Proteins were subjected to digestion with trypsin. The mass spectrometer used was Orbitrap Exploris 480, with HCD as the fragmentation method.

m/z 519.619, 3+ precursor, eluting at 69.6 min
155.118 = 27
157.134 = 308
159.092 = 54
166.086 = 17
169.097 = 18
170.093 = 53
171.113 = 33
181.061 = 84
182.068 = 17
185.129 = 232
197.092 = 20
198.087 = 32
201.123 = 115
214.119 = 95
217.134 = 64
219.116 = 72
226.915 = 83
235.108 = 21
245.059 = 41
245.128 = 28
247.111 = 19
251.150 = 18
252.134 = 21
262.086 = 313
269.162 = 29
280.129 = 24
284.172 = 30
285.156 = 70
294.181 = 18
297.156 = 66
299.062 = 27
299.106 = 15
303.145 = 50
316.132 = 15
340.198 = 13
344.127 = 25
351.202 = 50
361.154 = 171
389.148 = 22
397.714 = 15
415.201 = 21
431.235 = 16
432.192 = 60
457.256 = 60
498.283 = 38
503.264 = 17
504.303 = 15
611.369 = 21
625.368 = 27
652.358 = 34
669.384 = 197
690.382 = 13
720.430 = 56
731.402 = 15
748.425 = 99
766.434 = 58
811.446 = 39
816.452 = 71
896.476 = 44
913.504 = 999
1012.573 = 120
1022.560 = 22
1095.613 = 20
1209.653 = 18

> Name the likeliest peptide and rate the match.
LAVNM(ox)VPFPRLHF
How sure: very strong

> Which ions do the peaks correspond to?
y7	913.504
int. NM(ox)	262.086
a2	157.134
b2	185.129
y5	669.384
int. VNM(ox)	361.154
y8	1012.573
int. PFPRLH	748.425
int. VN	214.119
int. M(ox)V-CO	219.116
y6	816.452
int. AVN	285.156
int. PF-CO	217.134
y7++	457.256
int. AVNM(ox)	432.192
y2	303.145
y7-NH3	896.476
prec-CH4SO+++	498.283
y5-NH3	652.358
int. AV	171.113
int. PF	245.128
int. PFPRL	611.369
y9-CH4SO	1095.613
int. M(ox)V	247.111
int. LH	251.150
y10-CH4SO	1209.653
y1	166.086
int. PRLH	504.303

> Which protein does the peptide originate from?
Tubulin beta chain (A4D0I1), residues 253 to 265.

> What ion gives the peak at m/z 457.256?
m/z 457.256 is assigned as y7++, that is, the last 7 residues (PFPRLHF), charge 2+.